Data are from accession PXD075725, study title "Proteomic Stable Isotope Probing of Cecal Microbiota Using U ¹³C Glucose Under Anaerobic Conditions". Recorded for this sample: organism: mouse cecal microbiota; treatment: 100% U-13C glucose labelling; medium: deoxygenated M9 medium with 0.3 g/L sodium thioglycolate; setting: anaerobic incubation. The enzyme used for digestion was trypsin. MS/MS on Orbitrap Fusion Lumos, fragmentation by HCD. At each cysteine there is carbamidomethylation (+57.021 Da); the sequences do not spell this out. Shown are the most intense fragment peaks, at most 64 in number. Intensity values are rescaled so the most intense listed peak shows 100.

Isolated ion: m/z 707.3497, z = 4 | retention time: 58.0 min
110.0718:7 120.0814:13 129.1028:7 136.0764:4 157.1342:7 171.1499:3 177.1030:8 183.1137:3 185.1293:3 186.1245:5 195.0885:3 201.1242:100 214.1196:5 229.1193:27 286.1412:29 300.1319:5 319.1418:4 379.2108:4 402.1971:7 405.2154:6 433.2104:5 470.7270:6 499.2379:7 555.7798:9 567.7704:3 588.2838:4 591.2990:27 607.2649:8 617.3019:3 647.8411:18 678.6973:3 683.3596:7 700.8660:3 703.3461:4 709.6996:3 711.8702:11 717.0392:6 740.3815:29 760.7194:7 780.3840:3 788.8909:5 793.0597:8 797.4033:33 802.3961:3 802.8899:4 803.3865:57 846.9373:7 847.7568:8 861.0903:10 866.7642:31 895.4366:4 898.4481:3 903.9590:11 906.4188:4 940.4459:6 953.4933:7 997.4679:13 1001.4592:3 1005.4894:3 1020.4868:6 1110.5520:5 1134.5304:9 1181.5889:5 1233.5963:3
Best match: DLGFNMDKVNVNGGAIALGHPVGASGCR - 99%
PTMs: only the fixed ones
Theoretical neutral mass: 2825.3701 Da
Precursor error: -0.1 ppm
Intensity explained: 87%
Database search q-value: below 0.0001
Measured neutral mass: 2825.370 Da
Residues whose order the peaks leave open: D1-L2, P21-V22, G23-R28
Peak labels: [(607.2649, "y6"), (803.3865, "y8"), (402.1971, "y8^2"), (940.4459, "y9"), (470.7270, "y9^2"), (997.4679, "y10"), (499.2379, "y10^2"), (1110.5520, "y11"), (555.7798, "y11^2"), (1181.5889, "y12"), (591.2990, "y12^2"), (647.8411, "y13^2"), (683.3596, "y14^2"), (711.8702, "y15^2"), (740.3815, "y16^2"), (797.4033, "y17^2"), (846.9373, "y18^2"), (903.9590, "y19^2"), (953.4933, "y20^2"), (678.6973, "y21^3"), (717.0392, "y22^3"), (760.7194, "y23^3"), (847.7568, "y25^3"), (866.7642, "y26^3"), (229.1193, "b2"), (286.1412, "b3"), (433.2104, "b4"), (1020.4868, "b9"), (1134.5304, "b10"), (567.7704, "b10^2"), (1233.5963, "b11"), (617.3019, "b11^2"), (788.8909, "y17-NH3^2"), (201.1242, "a2"), (405.2154, "a4"), (157.1342, "int. AI-CO"), (185.1293, "int. AI"), (186.1245, "int. VN-CO"), (195.0885, "int. GH"), (214.1196, "int. VN"), (300.1319, "int. NGGA"), (319.1418, "int. GFN"), (379.2108, "int. ALGH"), (110.0718, "immonium H"), (120.0814, "immonium F")]